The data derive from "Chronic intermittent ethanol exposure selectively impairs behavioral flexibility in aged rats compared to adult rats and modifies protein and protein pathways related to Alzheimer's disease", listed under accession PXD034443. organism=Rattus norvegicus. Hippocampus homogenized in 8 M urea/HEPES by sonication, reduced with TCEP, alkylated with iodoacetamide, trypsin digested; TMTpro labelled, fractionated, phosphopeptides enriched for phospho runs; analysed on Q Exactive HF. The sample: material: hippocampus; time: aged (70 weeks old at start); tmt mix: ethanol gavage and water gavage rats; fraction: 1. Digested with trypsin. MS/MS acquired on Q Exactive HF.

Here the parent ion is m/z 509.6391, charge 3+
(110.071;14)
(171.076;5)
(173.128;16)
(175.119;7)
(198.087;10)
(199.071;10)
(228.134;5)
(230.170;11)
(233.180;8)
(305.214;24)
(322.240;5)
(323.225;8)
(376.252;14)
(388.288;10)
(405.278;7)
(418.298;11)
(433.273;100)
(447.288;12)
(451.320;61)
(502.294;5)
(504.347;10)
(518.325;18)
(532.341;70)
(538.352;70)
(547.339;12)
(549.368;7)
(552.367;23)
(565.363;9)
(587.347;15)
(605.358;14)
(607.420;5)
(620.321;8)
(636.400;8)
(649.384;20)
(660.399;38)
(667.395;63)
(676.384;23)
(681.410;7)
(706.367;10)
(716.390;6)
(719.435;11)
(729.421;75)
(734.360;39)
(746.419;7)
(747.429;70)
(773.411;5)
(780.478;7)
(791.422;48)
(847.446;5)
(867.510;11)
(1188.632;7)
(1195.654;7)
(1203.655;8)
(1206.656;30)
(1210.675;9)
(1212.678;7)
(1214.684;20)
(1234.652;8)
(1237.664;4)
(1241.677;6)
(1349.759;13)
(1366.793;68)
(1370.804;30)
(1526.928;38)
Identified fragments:
433.273,b1
729.421,b4-H2O
532.341,b2
538.352,y2
747.429,b4
667.395,y3
451.320,y1
660.399,b3
305.214,tag ion
649.384,y3-H2O
719.435,a4
867.510,y5
504.347,a2
780.478,y4
405.278,a1
228.134,int(VQ)
Best match: [TMTpro]-QVQSIESK[TMTpro]
Reliability: high, 99%
Also possible: none in contention
Chemical formula: C54[13C]14H117N13[15N]4O21; Monoisotopic mass: 1525.8961 Da; Mass error: -0.4 ppm; Matched intensity: 49%; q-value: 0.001; From protein: Potassium voltage-gated channel subfamily Q member 5 (Kcnq5, F1LY25); Protein positions: 631-638; Measured neutral mass: 1525.895 Da; Residues the ladder does not order: none